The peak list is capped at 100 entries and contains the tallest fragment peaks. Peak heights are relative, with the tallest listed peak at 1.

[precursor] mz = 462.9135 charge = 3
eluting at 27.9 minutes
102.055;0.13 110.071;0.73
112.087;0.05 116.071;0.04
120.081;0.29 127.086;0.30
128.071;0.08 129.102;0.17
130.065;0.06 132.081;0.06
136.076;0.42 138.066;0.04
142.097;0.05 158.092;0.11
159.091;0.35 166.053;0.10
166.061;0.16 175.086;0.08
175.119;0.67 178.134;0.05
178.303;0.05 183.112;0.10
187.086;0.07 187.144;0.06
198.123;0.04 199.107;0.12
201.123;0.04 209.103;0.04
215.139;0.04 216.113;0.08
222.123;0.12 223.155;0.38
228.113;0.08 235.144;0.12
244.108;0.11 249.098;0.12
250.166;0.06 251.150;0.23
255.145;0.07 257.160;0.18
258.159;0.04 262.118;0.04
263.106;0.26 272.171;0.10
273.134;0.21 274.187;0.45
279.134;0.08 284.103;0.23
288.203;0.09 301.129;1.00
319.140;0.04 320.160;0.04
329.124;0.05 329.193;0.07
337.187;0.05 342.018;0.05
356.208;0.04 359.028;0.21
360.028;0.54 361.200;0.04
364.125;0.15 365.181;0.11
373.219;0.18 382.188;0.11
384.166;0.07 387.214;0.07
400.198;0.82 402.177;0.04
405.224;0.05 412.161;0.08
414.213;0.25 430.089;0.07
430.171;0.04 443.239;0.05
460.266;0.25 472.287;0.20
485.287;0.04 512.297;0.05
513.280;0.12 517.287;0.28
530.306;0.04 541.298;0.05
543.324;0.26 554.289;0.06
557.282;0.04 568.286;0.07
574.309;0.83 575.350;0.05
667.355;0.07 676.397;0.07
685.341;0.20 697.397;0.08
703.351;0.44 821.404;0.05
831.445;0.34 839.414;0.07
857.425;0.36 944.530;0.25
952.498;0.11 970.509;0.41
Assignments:
ion	m/z
y1+ +R	175.119
y2+ +V	274.187
y3+ +W	460.266
y4+ +G	517.287
y5+ +G	574.309
y6+ +E	703.351
b3+ +VYH	400.198
b4+ +I	513.280
b9++	557.282
y1-NH3+	158.092
y2-NH3+	257.160
y3-NH3+	443.239
y3-NH3++	222.123
y6-H2O+	685.341
y7-NH3+	857.425
y8-NH3+	970.509
y9-NH3++	554.289
b3-H2O+	382.188
b5-NH3+	667.355
a2+	235.144
a4+	485.287
internal-GW-CO	216.113
internal-HI-CO	223.155
internal-GW	244.108
internal-HI	251.150
internal-YH-CO	273.134
internal-YH	301.129
internal-YHI	414.213
internal-EGGW	430.171
imm. E	102.055
imm. H	110.071
imm. R-NH3	112.087
imm. Y	136.076
imm. W	159.091
Putative peptide: VYHIK[Carbamyl]EGGWVR
Probability: 75%
Other candidates: [Carbamyl]-VYHIKEGGWVR (15%)
From protein: Proteasome subunit beta (O3P69_017244, A0AAW0TW87)
Protein positions: 244-254
Protein's organism: Scylla paramamosain
Observed mass: 1385.719 Da

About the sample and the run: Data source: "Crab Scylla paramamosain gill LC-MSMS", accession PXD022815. The sample was prepared from Scylla paramamosain. The digesting enzyme was trypsin. The measurements used Orbitrap Fusion Lumos as the mass spectrometer and HCD for fragmentation.